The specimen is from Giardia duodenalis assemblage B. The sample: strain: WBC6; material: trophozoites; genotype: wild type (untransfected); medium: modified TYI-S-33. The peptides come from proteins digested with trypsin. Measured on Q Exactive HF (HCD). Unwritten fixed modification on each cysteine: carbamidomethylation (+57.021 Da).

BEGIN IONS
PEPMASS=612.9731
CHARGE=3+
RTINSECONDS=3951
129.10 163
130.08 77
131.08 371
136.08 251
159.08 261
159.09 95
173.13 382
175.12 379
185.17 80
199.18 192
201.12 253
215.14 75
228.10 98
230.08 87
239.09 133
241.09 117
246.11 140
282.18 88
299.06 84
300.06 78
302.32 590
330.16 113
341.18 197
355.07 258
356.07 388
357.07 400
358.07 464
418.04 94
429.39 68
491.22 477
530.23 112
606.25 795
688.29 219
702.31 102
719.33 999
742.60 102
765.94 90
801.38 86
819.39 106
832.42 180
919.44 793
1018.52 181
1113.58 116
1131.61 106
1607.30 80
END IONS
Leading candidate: SASIMSELVSIIDNSDR
Confidence in the match: probable
Modifications: none
Molecular formula: C75H129N21O30S
Calculated monoisotopic mass: 1835.8935 Da
Bond coverage: 10 of 16
Observed mass: 1835.897 Da
Stretches of unproven order: S1-A2, I4-E7, N14-D16
Peaks accounted for: 175.12 y1+, 491.22 y4+, 606.25 y5+, 719.33 y6+, 832.42 y7+, 919.44 y8+, 1018.52 y9+, 1131.61 y10+, 159.08 b2+, 246.11 b3+, 819.39 b8+, 702.31 y6-NH3+, 1113.58 y10-H2O+, 228.10 b3-H2O+, 341.18 b4-H2O+, 688.29 b7-H2O+, 801.38 b8-H2O+, 131.08 a2+, 173.13 internal-SI-CO, 201.12 internal-SI, 230.08 internal-DN, 330.16 internal-SEL